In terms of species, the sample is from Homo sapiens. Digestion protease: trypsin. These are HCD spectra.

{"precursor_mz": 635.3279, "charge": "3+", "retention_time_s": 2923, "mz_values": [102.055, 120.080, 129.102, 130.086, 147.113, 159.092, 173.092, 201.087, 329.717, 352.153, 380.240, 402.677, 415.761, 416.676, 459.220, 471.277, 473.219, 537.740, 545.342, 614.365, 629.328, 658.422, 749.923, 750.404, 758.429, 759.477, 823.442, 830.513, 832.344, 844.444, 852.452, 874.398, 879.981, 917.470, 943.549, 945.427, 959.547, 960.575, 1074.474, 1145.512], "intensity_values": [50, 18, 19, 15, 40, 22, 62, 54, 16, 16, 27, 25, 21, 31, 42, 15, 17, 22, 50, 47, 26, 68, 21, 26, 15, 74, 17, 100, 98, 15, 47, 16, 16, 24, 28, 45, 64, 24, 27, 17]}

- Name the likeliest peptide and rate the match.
  - AEWRC(cam)EIEATLERLK (0.99)

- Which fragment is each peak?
  Imm-E = 102.055, y1-H2O = 129.102, y1-NH3 = 130.086, y1 = 147.113, Imm-W = 159.092, a2 = 173.092, b2 = 201.087, y5++ = 329.717, b5++ = 352.153, y6++ = 380.240, y7++ = 415.761, b6++ = 416.676, y8-H2O++ = 471.277, b7++ = 473.219, b8++ = 537.740, y4 = 545.342, prec-H2O+++ = 629.328, y5 = 658.422, y12-H2O++ = 750.404, y6 = 759.477, y7 = 830.513, b6 = 832.344, y13++ = 852.452, b7 = 945.427, y8 = 959.547, b8 = 1074.474, b9 = 1145.512

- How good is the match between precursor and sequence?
  Calc. m/z 635.3280, error -0.2 ppm.

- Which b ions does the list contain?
  b2, b5, b6, b7, b8 and b9.

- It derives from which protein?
  Mitogen-activated protein kinase kinase kinase 20 (MAP3K20, Q9NYL2), residues 281 to 295.

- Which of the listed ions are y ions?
  y1, y4, y5, y6, y7, y8 and y13.